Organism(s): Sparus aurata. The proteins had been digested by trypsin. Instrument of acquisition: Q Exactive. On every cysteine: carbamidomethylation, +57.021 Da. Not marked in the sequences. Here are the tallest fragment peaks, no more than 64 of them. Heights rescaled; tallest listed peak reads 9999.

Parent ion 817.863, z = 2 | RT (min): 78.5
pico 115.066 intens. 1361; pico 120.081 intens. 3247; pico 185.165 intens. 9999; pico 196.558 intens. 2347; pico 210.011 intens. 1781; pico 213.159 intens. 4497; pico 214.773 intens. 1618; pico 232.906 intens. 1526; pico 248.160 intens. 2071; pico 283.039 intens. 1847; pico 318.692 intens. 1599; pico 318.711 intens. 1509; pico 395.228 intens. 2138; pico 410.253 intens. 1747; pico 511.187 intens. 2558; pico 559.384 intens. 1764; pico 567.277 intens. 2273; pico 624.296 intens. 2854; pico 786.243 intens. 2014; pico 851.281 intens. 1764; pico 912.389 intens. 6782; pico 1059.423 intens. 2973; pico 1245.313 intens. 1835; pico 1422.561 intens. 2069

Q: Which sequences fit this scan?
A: VITDFM[Oxidation]CQGGDFTK (very high, 99%)

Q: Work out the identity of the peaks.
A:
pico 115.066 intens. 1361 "?"; pico 120.081 intens. 3247 "immonium F"; pico 185.165 intens. 9999 "a2"; pico 196.558 intens. 2347 "?"; pico 210.011 intens. 1781 "?"; pico 213.159 intens. 4497 "b2"; pico 214.773 intens. 1618 "?"; pico 232.906 intens. 1526 "?"; pico 248.160 intens. 2071 "y2"; pico 283.039 intens. 1847 "?"; pico 318.692 intens. 1599 "?"; pico 318.711 intens. 1509 "?"; pico 395.228 intens. 2138 "y3"; pico 410.253 intens. 1747 "?"; pico 511.187 intens. 2558 "int(TDFM[Oxidation])"; pico 559.384 intens. 1764 "?"; pico 567.277 intens. 2273 "y5"; pico 624.296 intens. 2854 "y6"; pico 786.243 intens. 2014 "?"; pico 851.281 intens. 1764 "?"; pico 912.389 intens. 6782 "y8"; pico 1059.423 intens. 2973 "y9"; pico 1245.313 intens. 1835 "?"; pico 1422.561 intens. 2069 "y12"

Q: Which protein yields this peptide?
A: Peptidyl-prolyl cis-trans isomerase (LOC115592636, A0A671YKH6), residues 56 to 69.

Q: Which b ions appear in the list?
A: b2.